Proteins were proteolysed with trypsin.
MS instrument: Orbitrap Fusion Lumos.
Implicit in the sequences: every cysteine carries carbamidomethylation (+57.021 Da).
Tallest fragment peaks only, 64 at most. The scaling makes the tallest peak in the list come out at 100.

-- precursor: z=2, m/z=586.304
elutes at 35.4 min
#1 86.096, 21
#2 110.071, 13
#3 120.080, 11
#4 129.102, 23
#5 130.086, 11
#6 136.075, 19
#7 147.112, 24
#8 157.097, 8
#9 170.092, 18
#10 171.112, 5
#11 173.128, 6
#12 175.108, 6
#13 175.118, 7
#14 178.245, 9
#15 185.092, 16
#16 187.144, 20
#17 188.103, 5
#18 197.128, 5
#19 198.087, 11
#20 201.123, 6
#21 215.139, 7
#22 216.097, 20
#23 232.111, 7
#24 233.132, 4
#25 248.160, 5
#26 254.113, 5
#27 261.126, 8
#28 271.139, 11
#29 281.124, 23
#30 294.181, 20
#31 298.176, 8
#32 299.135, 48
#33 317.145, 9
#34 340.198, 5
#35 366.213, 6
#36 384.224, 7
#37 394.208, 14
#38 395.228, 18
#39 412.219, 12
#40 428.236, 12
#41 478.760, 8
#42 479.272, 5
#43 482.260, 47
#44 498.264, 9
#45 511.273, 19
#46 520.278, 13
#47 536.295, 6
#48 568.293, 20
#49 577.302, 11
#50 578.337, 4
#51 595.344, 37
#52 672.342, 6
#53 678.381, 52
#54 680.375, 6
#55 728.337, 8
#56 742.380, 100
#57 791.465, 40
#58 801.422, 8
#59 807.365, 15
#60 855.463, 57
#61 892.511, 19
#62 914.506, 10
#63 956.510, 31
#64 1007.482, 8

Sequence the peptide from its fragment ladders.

At charge 2+, a precursor m/z of 586.304 gives a neutral mass of 1170.593 Da.

y ladder (C-terminus first), start = water + proton (19.018):
y1 147.112: +128.094 = K
y2 294.181: +147.069 = F
y3 395.228: +101.047 = T
y4 482.260: +87.032 = S
y5 595.344: +113.084 = L/I
y6 742.380: +147.036 = M(+15.99)
y7 855.463: +113.083 = L/I
y8 956.510: +101.047 = T
Interval from the last y ion to the full peptide (MH+): 215.09 = maybe N + T, or Q + S; order not shown

b series | from N-terminus | start H+ (1.007):
b 216.097: +215.090 = maybe N + T, or Q + S; order not shown
b 317.145: +101.048 = T

That gives <gap 215.090>TLM[+15.9949]LSTFK; these steps do not settle the rest. Each L may be isoleucine.

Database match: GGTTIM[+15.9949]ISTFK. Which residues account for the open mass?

The gap of 215.090 is GGT, calculated 215.091.
Peptide mass: 1170.595 Da (calculated).

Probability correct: 0.99
Peaks accounted for: 147.112 [y1 +K]; 294.181 [y2 +F]; 395.228 [y3 +T]; 482.260 [y4 +S]; 595.344 [y5 +I]; 298.176 [y5²⁺]; 742.380 [y6 +M[+15.9949]]; 855.463 [y7 +I]; 428.236 [y7²⁺]; 956.510 [y8 +T]; 478.760 [y8²⁺]; 216.097 [b3 +GGT]; 317.145 [b4 +T]; 129.102 [y1-H2O]; 130.086 [y1-NH3]; 678.381 [y6-CH4SO]; 791.465 [y7-CH4SO]; 892.511 [y8-CH4SO]; 520.278 [y9-H2O²⁺]; 198.087 [b3-H2O]; 299.135 [b4-H2O]; 412.219 [b5-H2O]; 672.342 [b7-H2O]; 1007.482 [b10-H2O]; 188.103 [a3]; 577.302 [p-H2O²⁺]; 173.128 [internal IS-CO]; 187.144 [internal TI-CO]; 197.128 [internal TI-H2O]; 201.123 [internal IS]; 215.139 [internal TI]; 233.132 [internal IM[+15.9949]-CO]; 261.126 [internal IM[+15.9949]]; 86.096 [imm L/I]; 120.080 [imm F]